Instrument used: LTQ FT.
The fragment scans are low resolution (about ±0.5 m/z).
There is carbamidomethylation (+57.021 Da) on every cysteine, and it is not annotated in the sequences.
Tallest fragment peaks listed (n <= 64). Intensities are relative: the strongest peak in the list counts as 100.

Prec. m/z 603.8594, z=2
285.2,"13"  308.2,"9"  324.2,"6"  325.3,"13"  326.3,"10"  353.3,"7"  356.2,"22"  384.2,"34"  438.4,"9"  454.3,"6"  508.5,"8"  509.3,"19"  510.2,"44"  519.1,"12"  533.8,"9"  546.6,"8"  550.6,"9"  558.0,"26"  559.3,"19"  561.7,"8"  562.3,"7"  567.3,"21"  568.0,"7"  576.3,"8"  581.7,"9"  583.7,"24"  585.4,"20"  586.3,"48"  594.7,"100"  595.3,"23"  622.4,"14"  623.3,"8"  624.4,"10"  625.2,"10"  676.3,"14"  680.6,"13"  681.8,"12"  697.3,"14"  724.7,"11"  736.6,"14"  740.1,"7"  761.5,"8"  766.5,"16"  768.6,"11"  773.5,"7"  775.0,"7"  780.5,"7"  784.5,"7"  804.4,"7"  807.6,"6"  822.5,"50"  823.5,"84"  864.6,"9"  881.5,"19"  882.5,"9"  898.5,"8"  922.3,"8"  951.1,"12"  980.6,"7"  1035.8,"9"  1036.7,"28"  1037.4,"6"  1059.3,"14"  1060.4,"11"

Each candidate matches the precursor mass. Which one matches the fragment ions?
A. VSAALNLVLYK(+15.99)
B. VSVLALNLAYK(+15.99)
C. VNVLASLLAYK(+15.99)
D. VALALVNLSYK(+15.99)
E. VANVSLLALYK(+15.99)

Select E (VANVSLLALYK(+15.99)). Series b and y, matched ions: 3 for A, 6 for B, 6 for C, 6 for D and 13 for E.

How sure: 0.99
Assignments: 285.2 (b3), 308.2 (y2-18), 356.2 (a4), 384.2 (b4), 454.3 (b5-17), 510.2 (y4), 519.1 (y9(2+)), 567.3 (b6-17), 594.7 (precursor-18(2+)), 697.3 (b7), 736.6 (y6), 768.6 (b8), 823.5 (y7), 881.5 (b9), 882.5 (b9+i), 1036.7 (y9)